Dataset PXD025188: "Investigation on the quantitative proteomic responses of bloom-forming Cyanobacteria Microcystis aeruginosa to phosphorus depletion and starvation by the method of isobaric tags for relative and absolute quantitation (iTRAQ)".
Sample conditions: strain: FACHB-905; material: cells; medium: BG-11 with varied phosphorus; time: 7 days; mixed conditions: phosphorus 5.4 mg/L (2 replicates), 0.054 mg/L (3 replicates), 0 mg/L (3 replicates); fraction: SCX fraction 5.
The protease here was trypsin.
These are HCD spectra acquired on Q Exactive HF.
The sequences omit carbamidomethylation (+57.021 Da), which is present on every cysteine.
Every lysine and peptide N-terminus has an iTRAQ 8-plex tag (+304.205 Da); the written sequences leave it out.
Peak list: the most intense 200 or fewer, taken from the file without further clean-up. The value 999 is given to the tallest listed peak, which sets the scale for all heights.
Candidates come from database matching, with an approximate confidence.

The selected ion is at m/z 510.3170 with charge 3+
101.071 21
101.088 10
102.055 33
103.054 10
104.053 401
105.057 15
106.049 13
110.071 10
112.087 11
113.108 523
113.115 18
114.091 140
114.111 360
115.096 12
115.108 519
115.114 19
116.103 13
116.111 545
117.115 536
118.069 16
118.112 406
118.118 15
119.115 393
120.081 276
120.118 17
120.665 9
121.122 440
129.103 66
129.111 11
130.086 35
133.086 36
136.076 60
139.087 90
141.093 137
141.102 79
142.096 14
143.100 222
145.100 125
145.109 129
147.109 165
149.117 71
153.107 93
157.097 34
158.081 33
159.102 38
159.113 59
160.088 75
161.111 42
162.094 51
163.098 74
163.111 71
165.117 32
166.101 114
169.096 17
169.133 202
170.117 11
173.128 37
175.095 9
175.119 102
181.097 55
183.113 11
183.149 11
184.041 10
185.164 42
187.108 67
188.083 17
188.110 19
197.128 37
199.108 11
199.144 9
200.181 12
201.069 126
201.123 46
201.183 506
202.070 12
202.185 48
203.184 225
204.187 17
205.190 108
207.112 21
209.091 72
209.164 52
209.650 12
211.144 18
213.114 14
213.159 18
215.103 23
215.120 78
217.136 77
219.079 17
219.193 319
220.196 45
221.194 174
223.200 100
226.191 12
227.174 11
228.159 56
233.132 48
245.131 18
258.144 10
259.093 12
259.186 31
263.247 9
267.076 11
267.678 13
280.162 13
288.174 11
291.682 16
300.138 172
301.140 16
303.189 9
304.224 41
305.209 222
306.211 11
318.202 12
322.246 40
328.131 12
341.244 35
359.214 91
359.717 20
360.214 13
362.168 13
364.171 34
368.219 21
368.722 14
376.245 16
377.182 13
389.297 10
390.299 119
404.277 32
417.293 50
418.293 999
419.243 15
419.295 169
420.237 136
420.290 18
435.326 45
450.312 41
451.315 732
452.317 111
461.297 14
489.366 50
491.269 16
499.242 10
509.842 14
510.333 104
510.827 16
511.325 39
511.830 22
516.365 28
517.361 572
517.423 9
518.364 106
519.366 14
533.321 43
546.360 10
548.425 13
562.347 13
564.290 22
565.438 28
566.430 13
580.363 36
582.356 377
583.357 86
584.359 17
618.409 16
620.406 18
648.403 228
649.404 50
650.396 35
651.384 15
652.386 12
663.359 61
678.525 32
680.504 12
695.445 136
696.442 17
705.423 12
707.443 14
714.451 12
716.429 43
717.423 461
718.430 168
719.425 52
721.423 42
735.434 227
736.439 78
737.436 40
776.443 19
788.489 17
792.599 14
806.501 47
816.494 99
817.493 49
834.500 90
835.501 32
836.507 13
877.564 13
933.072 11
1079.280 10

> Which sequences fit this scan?
IVMSVLMK
Chance of being right: 99%

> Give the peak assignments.
y1 at 451.315; y2 at 582.356; y2²⁺ at 291.682; y3 at 695.445; b1 at 418.293; b2 at 517.361; b3 at 648.403; b4 at 735.434; b5 at 834.500; b4-H2O at 717.423; b5-H2O at 816.494; a1 at 390.299; a2 at 489.366; a3 at 620.406; a4 at 707.443; SV-CO internal at 159.113; SV-H2O internal at 169.096; VL-CO internal at 185.164; SV internal at 187.108; MS-H2O internal at 201.069; VL internal at 213.159; LM-CO internal at 217.136; MS internal at 219.079; LM internal at 245.131; Imm-M at 104.053; cleaved tag at 305.209; reporter ion at 113.108; reporter ion at 113.115; reporter ion at 114.111; reporter ion at 115.108; reporter ion at 115.114; reporter ion at 116.103; reporter ion at 116.111; reporter ion at 117.115; reporter ion at 118.112; reporter ion at 118.118; reporter ion at 119.115; reporter ion at 120.118; reporter ion at 121.122; Imm-M isotope at 105.057; SV internal isotope at 188.110; MS-H2O internal isotope at 202.070; cleaved tag isotope at 306.211; b1 isotope at 419.295; y1 isotope at 452.317; b2 isotope at 518.364; b2 2nd isotope at 519.366; y2 isotope at 583.357; y2 2nd isotope at 584.359; b3 isotope at 649.404; y3 isotope at 696.442; b4-H2O isotope at 718.430; b4 isotope at 736.439; b4 2nd isotope at 737.436; b5-H2O isotope at 817.493; b5 isotope at 835.501; b5 2nd isotope at 836.507

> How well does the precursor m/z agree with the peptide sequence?
Theoretical m/z 510.3187; mass error -3.3 ppm.

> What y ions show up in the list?
y1, y2 and y3.

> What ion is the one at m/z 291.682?
m/z: 291.682 | Ion: y2²⁺ | Description: the last 2 residues (MK), charge 2+

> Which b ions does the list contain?
b1, b2, b3, b4 and b5.